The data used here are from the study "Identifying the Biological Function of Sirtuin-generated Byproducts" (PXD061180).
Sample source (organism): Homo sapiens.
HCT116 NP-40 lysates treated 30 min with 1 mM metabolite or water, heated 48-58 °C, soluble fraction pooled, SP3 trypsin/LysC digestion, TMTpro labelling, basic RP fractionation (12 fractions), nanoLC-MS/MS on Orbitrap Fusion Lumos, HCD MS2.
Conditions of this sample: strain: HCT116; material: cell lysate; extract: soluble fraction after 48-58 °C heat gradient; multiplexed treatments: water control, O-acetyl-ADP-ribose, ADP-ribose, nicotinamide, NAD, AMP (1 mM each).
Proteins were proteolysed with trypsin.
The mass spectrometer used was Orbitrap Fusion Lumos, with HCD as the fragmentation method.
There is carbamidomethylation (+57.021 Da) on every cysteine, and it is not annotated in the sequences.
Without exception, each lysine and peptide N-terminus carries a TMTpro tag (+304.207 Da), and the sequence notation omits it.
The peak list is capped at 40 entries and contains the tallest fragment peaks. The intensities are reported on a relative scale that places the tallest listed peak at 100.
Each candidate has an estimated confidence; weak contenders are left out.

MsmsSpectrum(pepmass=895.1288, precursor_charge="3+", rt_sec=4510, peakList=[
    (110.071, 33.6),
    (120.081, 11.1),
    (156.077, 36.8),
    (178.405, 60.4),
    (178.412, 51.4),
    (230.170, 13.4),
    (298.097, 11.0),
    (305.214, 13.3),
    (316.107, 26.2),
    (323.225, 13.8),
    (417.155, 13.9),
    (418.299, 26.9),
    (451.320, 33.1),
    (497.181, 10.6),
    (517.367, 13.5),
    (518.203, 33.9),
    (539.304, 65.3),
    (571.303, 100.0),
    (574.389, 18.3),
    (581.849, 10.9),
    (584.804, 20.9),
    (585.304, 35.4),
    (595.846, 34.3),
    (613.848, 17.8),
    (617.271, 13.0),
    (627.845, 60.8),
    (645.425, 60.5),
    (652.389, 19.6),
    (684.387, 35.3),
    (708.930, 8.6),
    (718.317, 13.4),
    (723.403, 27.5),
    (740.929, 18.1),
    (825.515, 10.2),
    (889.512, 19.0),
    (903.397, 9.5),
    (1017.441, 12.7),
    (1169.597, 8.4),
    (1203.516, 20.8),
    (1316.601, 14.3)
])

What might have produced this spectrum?
IVGAPM[Oxidation]HDLLLWNNATVTTCH (confidence 95%)

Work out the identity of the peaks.
imm H 110.071; y1 156.077; y2-H2O 298.097; intact tag 305.214; y2 316.107; y3 417.155; b1 418.299; internal PM[Oxidation]HD 497.181; b2 517.367; y4 518.203; b8²⁺ 571.303; b3 574.389; y5 617.271; b9²⁺ 627.845; b4 645.425; b10²⁺ 684.387; y6 718.317; b11²⁺ 740.929; b6-CH4SO 825.515; b6 889.512; y8 903.397; y9 1017.441; y10 1203.516; y11 1316.601

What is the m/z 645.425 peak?
mz=645.425; ion=b4; description=the first 4 residues (IVGA), charge 1+

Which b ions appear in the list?
b1, b2, b3, b4, b6, b8, b9, b10 and b11.

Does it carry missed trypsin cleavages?
The peptide contains none.